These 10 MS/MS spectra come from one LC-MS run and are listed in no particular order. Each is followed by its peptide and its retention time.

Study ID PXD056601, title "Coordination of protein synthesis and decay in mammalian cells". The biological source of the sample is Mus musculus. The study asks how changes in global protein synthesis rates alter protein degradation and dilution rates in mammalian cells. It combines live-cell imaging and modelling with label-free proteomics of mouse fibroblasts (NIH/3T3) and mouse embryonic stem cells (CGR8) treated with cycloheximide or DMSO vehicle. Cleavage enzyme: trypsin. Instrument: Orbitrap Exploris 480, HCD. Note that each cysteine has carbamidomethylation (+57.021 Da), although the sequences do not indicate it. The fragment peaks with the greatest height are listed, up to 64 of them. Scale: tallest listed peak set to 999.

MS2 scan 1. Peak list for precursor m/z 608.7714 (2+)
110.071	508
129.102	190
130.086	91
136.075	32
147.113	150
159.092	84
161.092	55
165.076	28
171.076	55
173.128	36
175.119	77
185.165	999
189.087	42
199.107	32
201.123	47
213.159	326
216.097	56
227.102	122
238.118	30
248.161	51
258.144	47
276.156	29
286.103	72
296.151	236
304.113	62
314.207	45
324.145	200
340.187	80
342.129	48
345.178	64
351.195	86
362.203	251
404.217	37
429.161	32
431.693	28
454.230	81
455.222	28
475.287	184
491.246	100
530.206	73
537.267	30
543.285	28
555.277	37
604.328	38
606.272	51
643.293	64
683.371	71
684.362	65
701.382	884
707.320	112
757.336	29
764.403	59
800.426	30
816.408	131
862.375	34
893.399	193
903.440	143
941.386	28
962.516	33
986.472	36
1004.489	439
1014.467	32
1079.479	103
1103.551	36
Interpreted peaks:
y1 +K: 147.113
y2 +E: 276.156
y4 +GA: 404.217
y5 +S: 491.246
y6 +D: 606.272
y7 +T: 707.320
y8 +W: 893.399
y9 +W: 1079.479
b2 +HW: 324.145
b8: 941.386
y1-H2O: 129.102
y1-NH3: 130.086
y2-H2O: 258.144
a2: 296.151
int(SGA): 216.097
int(TDS-H2O): 286.103
int(TDS): 304.113
imm H: 110.071
imm W: 159.092
First choice: HWWTDSGAEK
Assignment confidence: firm, 99%
Probably mixed in: LVTSDPEINTK/2 at m/z 608.82, with b2 213.159, y2 248.161, b3 314.207, y3 362.203, y4 475.287, y5 604.328, y6 701.382, y7 816.408, y8 903.440, y9 1004.489, y10 1103.551
RT: 59.9 min

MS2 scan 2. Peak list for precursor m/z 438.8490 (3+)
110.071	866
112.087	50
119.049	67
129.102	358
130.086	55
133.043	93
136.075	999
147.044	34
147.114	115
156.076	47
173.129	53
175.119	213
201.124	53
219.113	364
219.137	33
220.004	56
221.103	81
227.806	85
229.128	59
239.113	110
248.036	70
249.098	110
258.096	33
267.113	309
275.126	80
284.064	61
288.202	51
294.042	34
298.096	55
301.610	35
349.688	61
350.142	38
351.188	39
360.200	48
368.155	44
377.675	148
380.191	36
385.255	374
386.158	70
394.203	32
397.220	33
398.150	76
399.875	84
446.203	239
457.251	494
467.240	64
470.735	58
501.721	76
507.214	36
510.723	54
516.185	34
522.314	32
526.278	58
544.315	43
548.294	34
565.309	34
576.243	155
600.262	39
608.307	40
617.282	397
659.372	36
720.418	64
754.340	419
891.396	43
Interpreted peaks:
y1 +R: 175.119
y3 +NA: 360.200
y4 +P: 457.251
y4++: 229.128
y5 +C: 617.282
y6 +H: 754.340
y6++: 377.675
y7 +H: 891.396
y7++: 446.203
y8++ +E: 510.723
y9++ +M: 576.243
y5-NH3: 600.262
y8-H2O++: 501.721
a2: 267.113
int(HH): 275.126
int(HC): 298.096
int(MEH): 398.150
imm H: 110.071
imm R-NH3: 112.087
imm C(cam): 133.043
imm Y: 136.075
First choice: YMEHHCPNAR
Assignment confidence: good, 90%
RT: 34.0 min

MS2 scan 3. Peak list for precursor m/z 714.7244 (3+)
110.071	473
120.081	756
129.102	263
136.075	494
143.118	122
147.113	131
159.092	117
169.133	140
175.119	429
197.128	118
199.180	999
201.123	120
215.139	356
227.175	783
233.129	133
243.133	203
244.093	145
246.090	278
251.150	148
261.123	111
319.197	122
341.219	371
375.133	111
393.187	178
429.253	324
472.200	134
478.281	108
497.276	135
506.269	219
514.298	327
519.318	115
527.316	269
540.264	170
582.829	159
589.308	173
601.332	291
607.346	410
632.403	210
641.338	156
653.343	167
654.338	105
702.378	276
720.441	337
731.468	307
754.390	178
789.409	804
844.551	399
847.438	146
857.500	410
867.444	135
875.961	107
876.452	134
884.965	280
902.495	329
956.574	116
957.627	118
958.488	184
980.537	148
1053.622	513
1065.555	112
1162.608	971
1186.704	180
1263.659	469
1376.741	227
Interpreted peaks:
y1 +R: 175.119
y4 +PLE: 514.298
y5 +S: 601.332
y6 +T: 702.378
y7 +S: 789.409
y8 +L: 902.495
y9 +Y: 1065.555
y10 +P: 1162.608
y11 +T: 1263.659
y12 +L: 1376.741
y16++: 884.965
b2 +IL: 227.175
y4-NH3: 497.276
y16-H2O++: 875.961
y16-NH3++: 876.452
a2: 199.180
int(LT-H2O): 197.128
int(LS): 201.123
int(LT): 215.139
int(PY-CO): 233.129
int(HL): 251.150
int(PY): 261.123
int(PGTH): 393.187
int(PGTHL): 506.269
imm H: 110.071
imm F: 120.081
imm Y: 136.075
First choice: ILFPGTHLTPYLSTSPLER
Assignment confidence: firm, 99%
Probably mixed in: LEDNLLVLTVATK/2 at m/z 714.92, with y1 147.113, b2 243.133, y3 319.197, b4 472.200, y7 731.468, y8 844.551, y11 1186.704
RT: 116.3 min

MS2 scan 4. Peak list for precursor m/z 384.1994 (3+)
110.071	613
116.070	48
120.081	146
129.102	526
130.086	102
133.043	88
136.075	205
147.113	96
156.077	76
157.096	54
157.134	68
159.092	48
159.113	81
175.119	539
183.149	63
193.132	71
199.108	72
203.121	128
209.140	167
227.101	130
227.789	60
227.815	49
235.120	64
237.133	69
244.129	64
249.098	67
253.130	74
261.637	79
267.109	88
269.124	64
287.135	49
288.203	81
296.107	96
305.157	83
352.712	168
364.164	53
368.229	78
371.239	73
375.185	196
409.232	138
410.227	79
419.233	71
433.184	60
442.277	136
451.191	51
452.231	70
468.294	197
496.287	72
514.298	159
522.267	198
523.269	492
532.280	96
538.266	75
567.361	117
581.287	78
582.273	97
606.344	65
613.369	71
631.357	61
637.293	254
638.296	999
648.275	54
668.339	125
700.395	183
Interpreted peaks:
y1 +R: 175.119
y2 +I: 288.203
y3++ +P: 193.132
y4 +E: 514.298
y5 +V: 613.369
y6 +S: 700.395
y7++ +H: 419.233
y9++ +PE: 532.280
b4: 451.191
b6 +SV: 637.293
y3-NH3: 368.229
y4-H2O: 496.287
y7-H2O++: 410.227
y9-H2O++: 523.269
b4-H2O: 433.184
a2: 157.096
int(PEH): 364.164
imm H: 110.071
First choice: SPEHSVEPIR
Assignment confidence: firm, 99%
RT: 44.9 min

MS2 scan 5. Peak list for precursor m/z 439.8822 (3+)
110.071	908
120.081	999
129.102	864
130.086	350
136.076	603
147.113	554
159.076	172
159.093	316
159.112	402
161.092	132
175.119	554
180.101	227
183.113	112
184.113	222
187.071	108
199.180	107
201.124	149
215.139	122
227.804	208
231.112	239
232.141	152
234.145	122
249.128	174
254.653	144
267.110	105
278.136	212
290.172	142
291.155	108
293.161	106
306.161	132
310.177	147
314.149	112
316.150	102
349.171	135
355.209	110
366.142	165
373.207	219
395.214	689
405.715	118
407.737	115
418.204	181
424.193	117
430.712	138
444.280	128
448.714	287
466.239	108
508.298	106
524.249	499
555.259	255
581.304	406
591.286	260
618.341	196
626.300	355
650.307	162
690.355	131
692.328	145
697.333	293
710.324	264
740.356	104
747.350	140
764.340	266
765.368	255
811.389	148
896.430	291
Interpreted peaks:
y1 +R: 175.119
y2 +G: 232.141
y4 +YE: 524.249
y5 +W: 710.324
y6++ +H: 424.193
b5-NH3: 591.286
imm H: 110.071
imm Y: 136.076
imm W: 159.093
First choice: KVNEHWYEGR
Assignment confidence: firm, 99%
Probably mixed in: KHEAFESDLAAHQDR/4 at m/z 439.21, with y3 418.204, b4 466.239, y5 626.300, y6 697.333
RT: 47.6 min

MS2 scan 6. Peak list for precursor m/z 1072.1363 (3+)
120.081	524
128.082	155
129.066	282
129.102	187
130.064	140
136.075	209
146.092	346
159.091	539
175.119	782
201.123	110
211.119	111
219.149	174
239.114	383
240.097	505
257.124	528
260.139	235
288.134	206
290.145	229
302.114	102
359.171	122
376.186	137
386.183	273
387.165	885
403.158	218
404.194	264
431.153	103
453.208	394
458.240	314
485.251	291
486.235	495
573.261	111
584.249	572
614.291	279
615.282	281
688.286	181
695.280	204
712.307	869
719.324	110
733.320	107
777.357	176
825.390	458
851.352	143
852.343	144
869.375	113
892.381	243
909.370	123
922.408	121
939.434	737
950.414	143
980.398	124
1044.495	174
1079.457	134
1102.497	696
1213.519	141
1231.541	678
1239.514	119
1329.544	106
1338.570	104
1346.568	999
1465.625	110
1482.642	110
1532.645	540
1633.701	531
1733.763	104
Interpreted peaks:
y1 +R: 175.119
y2 +D: 290.145
y3 +Y: 453.208
y4 +M: 584.249
y5 +Q: 712.307
y6 +I: 825.390
y7 +N: 939.434
y8 +Y: 1102.497
y9 +E: 1231.541
y10 +D: 1346.568
y11 +W: 1532.645
y12 +T: 1633.701
b2 +QQ: 257.124
b3 +F: 404.194
b13: 1482.642
y5-NH3: 695.280
y7-NH3: 922.408
y9-H2O: 1213.519
y10-NH3: 1329.544
b2-H2O: 239.114
b2-NH3: 240.097
b3-H2O: 386.183
b3-NH3: 387.165
b4-H2O: 485.251
b4-NH3: 486.235
b5-H2O: 614.291
b5-NH3: 615.282
b6-H2O: 777.357
b7-H2O: 892.381
b13-NH3: 1465.625
b13-NH3++: 733.320
int(GA): 129.066
int(VT): 201.123
int(TW-CO): 260.139
int(TW): 288.134
int(WD): 302.114
int(FVE): 376.186
int(TWD): 403.158
int(WDE): 431.153
int(AVTW): 458.240
imm F: 120.081
imm Y: 136.075
imm W: 159.091
First choice: QQFVEYDKNSDGAVTWDEYNIQMYDR
Assignment confidence: firm, 99%
RT: 106.0 min

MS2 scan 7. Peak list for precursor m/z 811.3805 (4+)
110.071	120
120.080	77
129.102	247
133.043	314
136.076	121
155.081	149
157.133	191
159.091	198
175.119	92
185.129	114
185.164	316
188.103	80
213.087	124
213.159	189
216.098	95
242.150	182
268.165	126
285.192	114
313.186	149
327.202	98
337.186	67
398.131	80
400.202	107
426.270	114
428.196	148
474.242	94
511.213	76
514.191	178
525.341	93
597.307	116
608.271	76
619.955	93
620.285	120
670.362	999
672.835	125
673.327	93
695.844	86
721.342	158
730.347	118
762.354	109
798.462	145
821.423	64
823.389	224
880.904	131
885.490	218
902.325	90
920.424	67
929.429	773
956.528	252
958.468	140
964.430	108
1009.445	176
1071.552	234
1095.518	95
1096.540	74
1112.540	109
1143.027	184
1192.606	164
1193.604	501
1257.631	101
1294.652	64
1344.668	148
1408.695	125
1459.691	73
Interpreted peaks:
y1 +R: 175.119
y4 +NNA: 474.242
y6 +PV: 670.362
y7 +K: 798.462
y8 +S: 885.490
y9 +A: 956.528
y10 +D: 1071.552
y11 +W: 1257.631
y12 +S: 1344.668
y12++: 672.835
y13 +D: 1459.691
y13++: 730.347
y14++ +W: 823.389
y15++ +D: 880.904
y16++ +P: 929.429
y16+++: 619.955
y17++ +C: 1009.445
y20++ +PGL: 1143.027
y20+++: 762.354
b2 +AL: 185.129
b3 +G: 242.150
b4 +A: 313.186
b5 +L: 426.270
b6 +V: 525.341
b10: 958.468
b12 +PG: 1112.540
y13-H2O++: 721.342
y16-H2O++: 920.424
a2: 157.133
a4: 285.192
int(PG): 155.081
int(LV-CO): 185.164
int(PD): 213.087
int(LV): 213.159
int(PGL): 268.165
int(PGLC): 428.196
int(PDWD): 514.191
imm C(cam): 133.043
imm W: 159.091
y16+++ isotope: 620.285
First choice: ALGALVDSCAPGLCPDWDSWDASKPVNNAR
Assignment confidence: firm, 99%
RT: 116.4 min

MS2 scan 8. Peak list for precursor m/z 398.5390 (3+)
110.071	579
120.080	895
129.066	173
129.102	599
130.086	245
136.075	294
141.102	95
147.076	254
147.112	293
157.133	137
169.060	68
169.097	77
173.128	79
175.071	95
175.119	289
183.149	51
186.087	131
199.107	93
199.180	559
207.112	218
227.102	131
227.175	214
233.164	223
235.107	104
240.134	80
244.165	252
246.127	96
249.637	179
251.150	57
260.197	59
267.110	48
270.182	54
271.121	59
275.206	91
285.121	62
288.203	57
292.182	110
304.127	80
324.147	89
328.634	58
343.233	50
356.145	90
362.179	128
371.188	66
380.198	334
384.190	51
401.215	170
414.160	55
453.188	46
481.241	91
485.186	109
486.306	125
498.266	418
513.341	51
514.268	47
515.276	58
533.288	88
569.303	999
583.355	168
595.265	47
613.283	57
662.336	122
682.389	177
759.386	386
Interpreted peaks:
y1 +K: 147.112
y2 +K: 275.206
y4 +EE: 533.288
y5 +E: 662.336
y6 +P: 759.386
y6++: 380.198
b2 +SS: 175.071
y1-H2O: 129.102
y1-NH3: 130.086
y4-H2O: 515.276
y6-H2O++: 371.188
b3-H2O: 304.127
b5-H2O: 514.268
a2: 147.076
int(PEE): 356.145
int(PEEE): 485.186
int(PEEEK): 613.283
imm F: 120.080
First choice: SSFLPEEEKK
Assignment confidence: firm, 99%
RT: 55.5 min

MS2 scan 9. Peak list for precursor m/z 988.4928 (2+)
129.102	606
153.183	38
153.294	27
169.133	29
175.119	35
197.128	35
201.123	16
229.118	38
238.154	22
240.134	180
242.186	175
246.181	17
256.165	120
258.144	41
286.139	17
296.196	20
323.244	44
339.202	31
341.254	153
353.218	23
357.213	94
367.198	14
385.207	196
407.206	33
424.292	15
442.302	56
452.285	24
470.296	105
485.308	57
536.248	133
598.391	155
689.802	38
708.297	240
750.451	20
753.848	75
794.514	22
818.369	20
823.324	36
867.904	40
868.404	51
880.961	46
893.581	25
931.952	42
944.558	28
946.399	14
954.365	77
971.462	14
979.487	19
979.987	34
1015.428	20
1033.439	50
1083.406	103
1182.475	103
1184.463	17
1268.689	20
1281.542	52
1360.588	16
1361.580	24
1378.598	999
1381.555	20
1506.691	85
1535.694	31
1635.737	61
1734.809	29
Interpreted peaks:
y1 +R: 175.119
y3 +MT: 407.206
y4 +E: 536.248
y6 +GD: 708.297
y7 +D: 823.324
y8 +M: 954.365
y9 +E: 1083.406
y10 +V: 1182.475
y11 +V: 1281.542
y12 +P: 1378.598
y12++: 689.802
y13 +K: 1506.691
y13++: 753.848
y14 +E: 1635.737
y14++: 818.369
y15 +V: 1734.809
y15++: 867.904
y16++ +K: 931.952
b2 +IK: 242.186
b3 +V: 341.254
b4 +E: 470.296
b5 +K: 598.391
b7 +PV: 794.514
b8 +V: 893.581
b11 +EMD: 1268.689
y12-H2O: 1360.588
y12-NH3: 1361.580
b3-H2O: 323.244
b4-H2O: 452.285
a4: 442.302
prec-H2O++: 979.487
prec-NH3++: 979.987
int(PV-CO): 169.133
int(PV): 197.128
int(VE-CO): 201.123
int(VE): 229.118
int(EK-H2O): 240.134
int(EK): 258.144
int(PVV): 296.196
int(KVE-H2O): 339.202
int(KVE): 357.213
int(KPVV): 424.292
int(KVEK): 485.308
y15++ isotope: 868.404
First choice: IKVEKPVVEMDGDEMTR
Assignment confidence: firm, 99%
RT: 71.1 min

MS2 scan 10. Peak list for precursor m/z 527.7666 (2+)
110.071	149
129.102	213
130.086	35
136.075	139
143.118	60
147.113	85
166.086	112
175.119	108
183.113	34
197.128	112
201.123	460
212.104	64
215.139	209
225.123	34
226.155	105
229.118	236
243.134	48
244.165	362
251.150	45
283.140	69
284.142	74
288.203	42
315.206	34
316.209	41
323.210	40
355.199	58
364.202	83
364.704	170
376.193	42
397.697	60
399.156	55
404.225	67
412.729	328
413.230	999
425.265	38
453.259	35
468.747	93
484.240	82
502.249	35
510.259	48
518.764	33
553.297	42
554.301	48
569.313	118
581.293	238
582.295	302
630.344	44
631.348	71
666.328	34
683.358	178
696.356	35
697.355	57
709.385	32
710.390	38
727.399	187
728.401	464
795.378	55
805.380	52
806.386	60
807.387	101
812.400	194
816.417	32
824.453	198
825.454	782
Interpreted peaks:
y1 +R: 175.119
y2 +I: 288.203
y3 +H: 425.265
y5 +GS: 569.313
y6 +N: 683.358
y7 +E: 812.400
b2 +EL: 243.134
y6-NH3: 666.328
y7-NH3: 795.378
y7-H2O++: 397.697
b2-H2O: 225.123
a2: 215.139
prec-H2O++: 518.764
imm H: 110.071
First choice: ELENGSHIR
Assignment confidence: firm, 99%
Probably mixed in: VEPPKEEPK/2 at m/z 526.78, with y1 147.113, b2 229.118, y2 244.165, y4 502.249, y5 630.344, y6 727.399, y7 824.453
RT: 39.2 min